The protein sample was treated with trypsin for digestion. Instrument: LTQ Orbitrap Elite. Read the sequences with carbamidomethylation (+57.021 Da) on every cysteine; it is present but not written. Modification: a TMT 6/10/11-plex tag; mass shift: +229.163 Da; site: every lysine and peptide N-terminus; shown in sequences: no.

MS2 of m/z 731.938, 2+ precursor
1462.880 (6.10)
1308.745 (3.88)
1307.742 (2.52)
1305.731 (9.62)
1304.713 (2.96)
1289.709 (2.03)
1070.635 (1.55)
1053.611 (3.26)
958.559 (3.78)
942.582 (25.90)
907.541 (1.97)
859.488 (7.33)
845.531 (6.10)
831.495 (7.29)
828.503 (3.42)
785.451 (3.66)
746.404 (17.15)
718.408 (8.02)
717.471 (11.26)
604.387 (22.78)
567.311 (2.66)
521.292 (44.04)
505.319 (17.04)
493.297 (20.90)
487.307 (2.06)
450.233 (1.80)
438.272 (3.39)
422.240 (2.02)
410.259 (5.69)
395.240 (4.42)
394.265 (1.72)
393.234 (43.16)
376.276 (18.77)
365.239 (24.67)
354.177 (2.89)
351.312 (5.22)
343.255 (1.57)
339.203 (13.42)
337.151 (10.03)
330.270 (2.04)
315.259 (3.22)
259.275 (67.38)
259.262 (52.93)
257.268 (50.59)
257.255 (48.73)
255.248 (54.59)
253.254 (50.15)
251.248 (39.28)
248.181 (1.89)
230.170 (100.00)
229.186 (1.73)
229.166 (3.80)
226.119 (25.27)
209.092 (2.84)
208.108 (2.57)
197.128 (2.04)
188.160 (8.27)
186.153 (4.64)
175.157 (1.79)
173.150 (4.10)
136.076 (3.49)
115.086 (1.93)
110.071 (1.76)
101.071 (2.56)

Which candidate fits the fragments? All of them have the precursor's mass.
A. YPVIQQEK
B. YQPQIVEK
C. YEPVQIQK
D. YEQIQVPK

Option B. b and y ions that find a matching peak: 5 for A, 12 for B, 4 for C and 3 for D.

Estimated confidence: 99%
Peak labels: [(376.276, "y1"), (505.319, "y2"), (604.387, "y3"), (717.471, "y4"), (845.531, "y5"), (942.582, "y6"), (1070.635, "y7"), (393.234, "b1"), (521.292, "b2"), (746.404, "b4"), (859.488, "b5"), (958.559, "b6"), (487.307, "y2-H2O"), (828.503, "y5-NH3"), (1053.611, "y7-NH3"), (365.239, "a1"), (493.297, "a2"), (718.408, "a4"), (831.495, "a5"), (339.203, "int. PQI"), (354.177, "int. QPQ"), (438.272, "int. PQIV"), (567.311, "int. PQIVE"), (101.071, "immonium Q"), (136.076, "immonium Y"), (230.170, "intact tag")]